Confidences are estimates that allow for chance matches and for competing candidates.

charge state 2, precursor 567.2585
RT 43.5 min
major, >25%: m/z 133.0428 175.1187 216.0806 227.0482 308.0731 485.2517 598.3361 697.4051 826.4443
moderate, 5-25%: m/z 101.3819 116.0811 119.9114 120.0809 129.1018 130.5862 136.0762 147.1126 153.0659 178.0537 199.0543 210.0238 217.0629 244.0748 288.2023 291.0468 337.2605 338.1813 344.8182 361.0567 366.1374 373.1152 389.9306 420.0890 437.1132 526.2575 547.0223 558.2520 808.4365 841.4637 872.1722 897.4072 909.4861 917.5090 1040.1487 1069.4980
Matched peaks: [(175.12, "y1 +R"), (338.18, "y2 +Y"), (485.25, "y3 +F"), (598.34, "y4 +L"), (697.41, "y5 +V"), (826.44, "y6 +E"), (308.07, "b2 +C(cam)M(ox)"), (437.11, "b3 +E"), (808.44, "y6-H2O"), (909.49, "y7-CH4SO"), (244.07, "b2-CH4SO"), (373.12, "b3-CH4SO"), (133.04, "a1"), (558.25, "parent-H2O 2+"), (120.08, "imm F"), (136.08, "imm Y")]
Proposed sequence: C(cam)M(ox)EVLFYR (prob. 0.99)
Mods: carbamidomethylation on C1 and oxidation on M2
Molecular formula: C50H76N12O14S2
Calculated mass: 1132.5045 Da
Precursor error: -1.8 ppm
Explained intensity: 54%
Cleavages seen: 6 of 7
Residues the ladder does not order: C1-M2

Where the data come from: Proteins were subjected to digestion with trypsin. Instrument: Q Exactive, HCD.